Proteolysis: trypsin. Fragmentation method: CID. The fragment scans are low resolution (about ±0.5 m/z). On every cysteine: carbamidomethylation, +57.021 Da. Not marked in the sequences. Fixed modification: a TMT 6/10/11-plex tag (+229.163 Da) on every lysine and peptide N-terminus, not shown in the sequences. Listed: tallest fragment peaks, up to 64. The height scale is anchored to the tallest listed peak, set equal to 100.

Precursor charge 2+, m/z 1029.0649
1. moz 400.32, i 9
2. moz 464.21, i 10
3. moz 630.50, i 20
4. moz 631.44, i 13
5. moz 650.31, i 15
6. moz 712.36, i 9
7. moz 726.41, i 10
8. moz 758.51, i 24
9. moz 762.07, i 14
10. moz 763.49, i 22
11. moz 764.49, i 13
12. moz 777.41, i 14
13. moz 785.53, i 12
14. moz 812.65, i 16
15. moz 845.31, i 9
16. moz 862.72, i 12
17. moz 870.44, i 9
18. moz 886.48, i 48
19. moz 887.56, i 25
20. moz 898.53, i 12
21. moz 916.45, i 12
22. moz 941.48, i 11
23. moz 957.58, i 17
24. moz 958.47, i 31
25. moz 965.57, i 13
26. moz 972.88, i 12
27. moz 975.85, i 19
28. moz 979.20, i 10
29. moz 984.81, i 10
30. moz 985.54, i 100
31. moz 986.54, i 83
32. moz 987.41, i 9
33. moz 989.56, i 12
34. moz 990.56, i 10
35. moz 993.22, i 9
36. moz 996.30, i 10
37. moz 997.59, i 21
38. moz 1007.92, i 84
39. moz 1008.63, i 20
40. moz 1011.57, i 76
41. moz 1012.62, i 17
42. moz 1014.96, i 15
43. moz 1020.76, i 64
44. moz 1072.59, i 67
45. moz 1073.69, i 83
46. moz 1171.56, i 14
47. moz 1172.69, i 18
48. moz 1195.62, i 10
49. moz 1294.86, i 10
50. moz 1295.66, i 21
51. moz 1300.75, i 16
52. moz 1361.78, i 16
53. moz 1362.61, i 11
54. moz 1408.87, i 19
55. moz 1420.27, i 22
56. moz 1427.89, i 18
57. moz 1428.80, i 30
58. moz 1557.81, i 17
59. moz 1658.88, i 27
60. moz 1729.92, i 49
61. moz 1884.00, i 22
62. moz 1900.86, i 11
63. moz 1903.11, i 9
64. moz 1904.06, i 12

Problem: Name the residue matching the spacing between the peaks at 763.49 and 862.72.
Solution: Gap of 99.23 observed, consistent with residue mass 99.07 for valine (V).

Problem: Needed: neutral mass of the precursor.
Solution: With 1.00728 as the proton mass, (m/z − 1.00728) × 2 = 2056.115 Da.

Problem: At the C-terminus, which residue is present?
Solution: Arginine, symbol R.

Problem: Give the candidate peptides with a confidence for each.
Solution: VATEQQVPLVLWSSDR
Posterior probability: 0.99

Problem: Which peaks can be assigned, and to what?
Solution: {"b2": 400.32, "y4": 464.21, "b4": 630.50, "y5": 650.31, "b5": 758.51, "y6": 763.49, "y6 isotope": 764.49, "y7": 862.72, "b6": 886.48, "b6 isotope": 887.56, "a7 or y8-H2O": 957.58, "y8": 975.85, "b7": 985.54, "y9": 1072.59, "y10": 1171.56, "b9": 1195.62, "b10": 1294.86, "y12": 1427.89}